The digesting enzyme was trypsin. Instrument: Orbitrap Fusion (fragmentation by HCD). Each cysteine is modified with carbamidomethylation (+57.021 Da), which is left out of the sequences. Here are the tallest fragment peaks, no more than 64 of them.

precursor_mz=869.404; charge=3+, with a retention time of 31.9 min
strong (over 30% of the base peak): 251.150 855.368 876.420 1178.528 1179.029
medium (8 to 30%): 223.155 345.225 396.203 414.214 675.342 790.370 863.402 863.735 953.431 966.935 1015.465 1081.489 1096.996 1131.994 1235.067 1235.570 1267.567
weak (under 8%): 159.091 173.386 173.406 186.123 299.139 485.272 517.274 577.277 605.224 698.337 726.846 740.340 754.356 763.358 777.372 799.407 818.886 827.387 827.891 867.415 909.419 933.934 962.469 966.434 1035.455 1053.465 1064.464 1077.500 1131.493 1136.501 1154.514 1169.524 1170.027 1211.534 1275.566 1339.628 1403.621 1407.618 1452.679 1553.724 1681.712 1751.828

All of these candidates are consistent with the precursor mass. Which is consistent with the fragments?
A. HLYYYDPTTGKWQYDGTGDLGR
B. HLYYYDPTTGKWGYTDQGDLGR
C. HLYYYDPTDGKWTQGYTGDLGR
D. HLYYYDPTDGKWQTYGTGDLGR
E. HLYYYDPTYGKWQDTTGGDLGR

A; HLYYYDPTTGKWQYDGTGDLGR.

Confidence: near certain
Fragment assignments: 1179.03 = b20-H2O++ | 876.42 = y16++ | 1178.53 = y20++ | 251.15 = b2+ | 855.37 = b6+ | 1267.57 = y11+ | 1235.57 = y21++ isotope | 953.43 = y9+ | 675.34 = y7+ | 223.16 = a2+ | 863.74 = parent-NH3+++ | 1081.49 = y10+ | 1097.00 = y19++ | 345.23 = y3+ | 1015.47 = y18++ | 414.21 = b3+ | 790.37 = y8+ | 1235.07 = y21++ | 396.20 = b3-H2O+ | 1131.99 = b19++ isotope | 863.40 = parent-H2O+++ | 966.94 = b15++ isotope | 933.93 = y17++ | 577.28 = b4+ | 966.43 = b15++ | 1452.68 = y13+ | 740.34 = b5+ | 763.36 = b12++ | 1211.53 = b10+ | 827.89 = y15++ | 1170.03 = y20-H2O++ isotope | 1131.49 = b19++ | 827.39 = b13++ | 1339.63 = b11+ | 1154.51 = b9+ | 1064.46 = y10-NH3+ | 485.27 = int(PTTGK) | 1053.47 = b8+ | 726.85 = y13++ | 186.12 = int(GK) | 867.42 = y16-H2O++ | 777.37 = y14++ | 1751.83 = y16+ | 517.27 = y5+ | 698.34 = y12++ | 1136.50 = b9-H2O+ | 1169.52 = y20-H2O++ | 1035.46 = b8-H2O+ | 754.36 = b12-H2O++ | 1553.72 = y14+ | 605.22 = int(YYYD) | 159.09 = immonium W